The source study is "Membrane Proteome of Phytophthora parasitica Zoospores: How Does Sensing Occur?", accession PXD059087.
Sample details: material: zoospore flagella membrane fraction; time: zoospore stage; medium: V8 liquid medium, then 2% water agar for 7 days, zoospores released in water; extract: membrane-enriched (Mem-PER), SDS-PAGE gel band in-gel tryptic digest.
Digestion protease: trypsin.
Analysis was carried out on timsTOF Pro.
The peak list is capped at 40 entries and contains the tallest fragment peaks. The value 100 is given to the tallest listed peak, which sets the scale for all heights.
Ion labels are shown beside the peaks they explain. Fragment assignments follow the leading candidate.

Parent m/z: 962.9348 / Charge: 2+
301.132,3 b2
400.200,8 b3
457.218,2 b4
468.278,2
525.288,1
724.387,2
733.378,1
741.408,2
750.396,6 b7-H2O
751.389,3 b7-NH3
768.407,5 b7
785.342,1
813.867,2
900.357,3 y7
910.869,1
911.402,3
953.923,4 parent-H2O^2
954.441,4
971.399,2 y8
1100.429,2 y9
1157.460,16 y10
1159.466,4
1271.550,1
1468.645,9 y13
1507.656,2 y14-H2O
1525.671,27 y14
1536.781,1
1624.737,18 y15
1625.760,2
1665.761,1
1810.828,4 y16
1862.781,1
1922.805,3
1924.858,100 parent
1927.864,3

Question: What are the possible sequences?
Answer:
1. NWVGPTIGEADDTAC[Carbamidomethyl]YR (99%)

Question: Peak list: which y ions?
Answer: y7, y8, y9, y10, y13, y14, y15 and y16.